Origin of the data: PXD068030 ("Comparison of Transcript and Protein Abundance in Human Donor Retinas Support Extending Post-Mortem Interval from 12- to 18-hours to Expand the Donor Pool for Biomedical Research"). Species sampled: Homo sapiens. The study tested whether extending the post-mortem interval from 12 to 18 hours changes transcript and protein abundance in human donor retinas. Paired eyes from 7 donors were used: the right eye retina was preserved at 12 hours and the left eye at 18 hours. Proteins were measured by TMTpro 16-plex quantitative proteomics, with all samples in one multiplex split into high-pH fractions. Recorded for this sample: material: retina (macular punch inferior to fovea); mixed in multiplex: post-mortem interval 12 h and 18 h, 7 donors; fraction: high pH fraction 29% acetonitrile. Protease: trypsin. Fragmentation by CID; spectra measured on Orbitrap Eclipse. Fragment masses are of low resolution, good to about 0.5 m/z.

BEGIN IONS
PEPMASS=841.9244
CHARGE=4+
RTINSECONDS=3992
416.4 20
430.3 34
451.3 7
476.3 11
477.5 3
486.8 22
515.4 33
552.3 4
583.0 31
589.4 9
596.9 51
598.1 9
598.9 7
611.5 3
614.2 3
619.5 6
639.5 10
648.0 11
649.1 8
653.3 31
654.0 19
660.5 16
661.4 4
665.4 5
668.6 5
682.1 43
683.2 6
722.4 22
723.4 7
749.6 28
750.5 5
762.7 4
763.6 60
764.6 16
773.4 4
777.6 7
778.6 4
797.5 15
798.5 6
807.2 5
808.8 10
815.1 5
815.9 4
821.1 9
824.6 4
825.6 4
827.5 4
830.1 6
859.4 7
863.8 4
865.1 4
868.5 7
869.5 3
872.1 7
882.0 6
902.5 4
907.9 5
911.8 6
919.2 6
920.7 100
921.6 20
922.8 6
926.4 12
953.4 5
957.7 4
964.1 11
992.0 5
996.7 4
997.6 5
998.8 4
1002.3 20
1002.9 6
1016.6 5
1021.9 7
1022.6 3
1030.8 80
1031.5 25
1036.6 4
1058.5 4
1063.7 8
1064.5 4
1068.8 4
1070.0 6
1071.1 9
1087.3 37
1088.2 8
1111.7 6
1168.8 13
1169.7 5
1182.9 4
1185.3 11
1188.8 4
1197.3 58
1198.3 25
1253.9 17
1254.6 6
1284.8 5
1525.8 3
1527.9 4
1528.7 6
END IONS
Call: [TMTpro]-SC[Carbamidomethyl]LGHLGYLGYPTLC[Carbamidomethyl]EQDQAHAITVTR
Match confidence: near certain, 99%
Formula: C140[13C]7H231N39[15N]2O45S2
Theoretical neutral mass: 3363.6665 Da
Error: +0.6 ppm
Share of listed intensity explained: 62%
Cleavages seen: 20 of 26
Taxon: Homo sapiens
Neutral mass: 3363.668 Da
Residues the ladder does not order: S1-C2, T13-L14, C15-E16, T24-R27
Marked peaks: 920.7 = y16++ | 1030.8 = y18++ | 763.6 = b11++ | 1197.3 = y21++ | 596.9 = b8++ | 682.1 = b10++ | 1087.3 = y19++ | 430.3 = b5++ | 515.4 = b7++ | 653.3 = b9++ | 486.8 = b6++ | 722.4 = b4 | 1002.3 = y17++ | 1253.9 = y22++ | 660.5 = y6 | 797.5 = y7 | 1168.8 = y20++ | 926.4 = b22+++ | 964.1 = b23+++ | 476.3 = y4 | 1185.3 = b18++ | 589.4 = y5 | 1063.7 = b16++ | 868.5 = y8 | 859.4 = b5 | 872.1 = y15++ | 723.4 = b4 isotope | 1528.7 = y13 | 1111.7 = y10 | 919.2 = b14++ | 798.5 = y7 isotope | 1284.8 = b20++ | 665.4 = b3 | 996.7 = y9 | 552.3 = b2 | 661.4 = y6 isotope | 869.5 = y8 isotope | 1525.8 = b11